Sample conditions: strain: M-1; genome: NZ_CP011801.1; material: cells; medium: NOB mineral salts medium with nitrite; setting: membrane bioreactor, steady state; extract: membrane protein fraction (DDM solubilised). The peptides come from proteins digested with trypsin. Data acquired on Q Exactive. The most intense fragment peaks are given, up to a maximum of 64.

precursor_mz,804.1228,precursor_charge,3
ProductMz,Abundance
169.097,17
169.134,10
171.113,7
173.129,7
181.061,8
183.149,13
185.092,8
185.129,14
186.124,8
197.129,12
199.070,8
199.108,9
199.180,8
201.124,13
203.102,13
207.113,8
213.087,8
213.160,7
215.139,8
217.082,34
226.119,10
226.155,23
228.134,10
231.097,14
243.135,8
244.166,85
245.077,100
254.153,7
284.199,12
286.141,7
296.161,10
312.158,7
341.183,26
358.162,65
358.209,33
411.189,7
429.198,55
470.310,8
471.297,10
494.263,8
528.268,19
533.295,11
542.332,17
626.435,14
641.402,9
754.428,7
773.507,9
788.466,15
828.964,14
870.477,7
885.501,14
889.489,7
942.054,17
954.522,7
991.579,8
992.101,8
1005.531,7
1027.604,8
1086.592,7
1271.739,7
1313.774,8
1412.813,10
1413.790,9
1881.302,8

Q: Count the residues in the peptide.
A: 22 amino acid residues.

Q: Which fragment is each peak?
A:
mz,ion
171.11,int(AV)
173.13,int(SL-28)
185.13,int(LA)
201.12,int(SL)
213.16,int(VL)
215.14,int(EL-28)
217.08,a2
226.16,y2-18
228.13,int(IN)
243.14,int(EL)
244.17,y2
245.08,b2
284.20,int(LAV)
341.18,y3-17
358.16,b3
358.21,y3
411.19,b4-18
429.20,b4
471.30,y4
528.27,b5
542.33,y5
641.40,y6
754.43,b7
788.47,y7
828.96,y15^2+
885.50,y16^2+
942.05,y17^2+
991.58,y18^2+

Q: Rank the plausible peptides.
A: DELAVLLVNRQGNSLFVAINPK
Match confidence: 99%

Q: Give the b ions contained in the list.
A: b2, b3, b4, b5 and b7.